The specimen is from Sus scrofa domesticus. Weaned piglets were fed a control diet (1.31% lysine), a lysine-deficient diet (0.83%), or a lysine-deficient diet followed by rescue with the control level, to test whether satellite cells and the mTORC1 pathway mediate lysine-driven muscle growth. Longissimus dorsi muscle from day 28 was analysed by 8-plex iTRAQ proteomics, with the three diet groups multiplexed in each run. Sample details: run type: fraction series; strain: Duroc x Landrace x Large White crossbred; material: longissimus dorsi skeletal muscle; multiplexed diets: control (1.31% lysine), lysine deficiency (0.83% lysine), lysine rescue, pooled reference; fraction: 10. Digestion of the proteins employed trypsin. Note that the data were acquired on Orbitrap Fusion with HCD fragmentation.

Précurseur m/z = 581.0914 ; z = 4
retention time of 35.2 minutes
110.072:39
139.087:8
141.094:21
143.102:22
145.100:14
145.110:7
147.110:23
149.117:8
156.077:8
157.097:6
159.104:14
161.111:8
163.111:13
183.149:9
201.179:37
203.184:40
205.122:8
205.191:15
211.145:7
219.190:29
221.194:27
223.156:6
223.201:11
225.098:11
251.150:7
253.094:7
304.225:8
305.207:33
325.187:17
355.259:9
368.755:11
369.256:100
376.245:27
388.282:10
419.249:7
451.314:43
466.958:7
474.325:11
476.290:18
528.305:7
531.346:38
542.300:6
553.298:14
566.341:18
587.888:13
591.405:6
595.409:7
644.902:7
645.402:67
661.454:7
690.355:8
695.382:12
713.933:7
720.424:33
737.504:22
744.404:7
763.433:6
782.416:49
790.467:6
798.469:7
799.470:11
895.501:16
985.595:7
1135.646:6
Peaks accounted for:
  451.314 y1
  566.341 y2
  695.382 y3
  782.416 y4
  895.501 y5
  744.404 y10^2
  737.504 b1
  369.256 b1^2
  474.325 b3^2
  531.346 b4^2
  587.888 b5^2
  645.402 b6^2
  713.933 b7^2
  476.290 b7^3
  183.149 int(PL-28)
  211.145 int(PL)
  251.150 int(HL)
  325.187 int(PLN)
  553.298 int(PLNID)
  690.355 int(PLNIDH)
  110.072 H immonium
Proposed sequence: (+304.21)-K(+304.21)PLNIDHLSEDK(+304.21)
Assignment confidence: 0.99
PTMs: an iTRAQ 8-plex tag on the N-terminus, an iTRAQ 8-plex tag on K1 and an iTRAQ 8-plex tag on K12
Chemical formula: C82[13C]21H173N26[15N]3O30
Theoretical neutral mass: 2320.3519 Da
Matched intensity: 48%
Cleavages seen: 11 of 11
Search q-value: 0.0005
Organism: Sus scrofa
Observed mass: 2320.336 Da
Order taken from the database: none